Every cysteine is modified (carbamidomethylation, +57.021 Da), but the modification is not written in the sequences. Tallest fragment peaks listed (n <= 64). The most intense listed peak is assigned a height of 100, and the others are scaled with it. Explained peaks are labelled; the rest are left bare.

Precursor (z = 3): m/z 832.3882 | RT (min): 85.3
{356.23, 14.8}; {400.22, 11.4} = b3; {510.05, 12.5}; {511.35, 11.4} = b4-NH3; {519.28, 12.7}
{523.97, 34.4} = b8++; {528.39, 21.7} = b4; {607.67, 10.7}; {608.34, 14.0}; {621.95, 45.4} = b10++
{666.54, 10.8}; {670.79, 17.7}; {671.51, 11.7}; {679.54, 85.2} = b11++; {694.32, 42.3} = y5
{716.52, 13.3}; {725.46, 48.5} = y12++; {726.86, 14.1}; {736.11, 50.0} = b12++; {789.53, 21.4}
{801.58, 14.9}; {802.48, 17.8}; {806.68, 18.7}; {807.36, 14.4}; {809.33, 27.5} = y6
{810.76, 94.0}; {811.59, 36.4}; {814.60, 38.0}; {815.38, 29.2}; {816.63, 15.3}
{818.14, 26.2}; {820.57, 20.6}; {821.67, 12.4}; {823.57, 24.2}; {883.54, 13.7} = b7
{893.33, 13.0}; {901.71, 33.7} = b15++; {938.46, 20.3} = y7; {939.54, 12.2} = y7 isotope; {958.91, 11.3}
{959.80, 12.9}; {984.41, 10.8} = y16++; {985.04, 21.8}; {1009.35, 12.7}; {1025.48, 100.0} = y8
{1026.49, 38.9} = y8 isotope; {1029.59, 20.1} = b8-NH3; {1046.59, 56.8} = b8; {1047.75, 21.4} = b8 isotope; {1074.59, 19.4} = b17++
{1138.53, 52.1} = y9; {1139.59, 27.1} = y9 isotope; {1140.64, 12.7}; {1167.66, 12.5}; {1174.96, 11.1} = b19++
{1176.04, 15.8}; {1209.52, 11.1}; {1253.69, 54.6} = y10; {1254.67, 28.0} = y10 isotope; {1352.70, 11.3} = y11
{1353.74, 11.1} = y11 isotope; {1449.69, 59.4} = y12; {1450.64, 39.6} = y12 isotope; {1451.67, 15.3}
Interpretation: (+43.01)-RISKPEEYPVDLSEDCWSNK (85%)
Modified residues: carbamylation on the N-terminus; Precursor error: -0.3 ppm; Bonds covered: 13 of 19; Organism: Bacillus subtilis; Precursor neutral mass: 2494.143 Da; Order not shown by the fragments: R1-S3, P5-E7, C16-W17, S18-N19

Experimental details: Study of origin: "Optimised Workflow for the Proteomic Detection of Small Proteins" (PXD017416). Species of origin: Bacillus subtilis subsp. subtilis str. 168. Recorded for this sample: strain: 168 trp+; material: cells; extract: Lys-C digest; method: LTQ Orbitrap Elite, CID. Fragmented using CID. Low-resolution MS/MS; allow 0.5 m/z on fragment masses.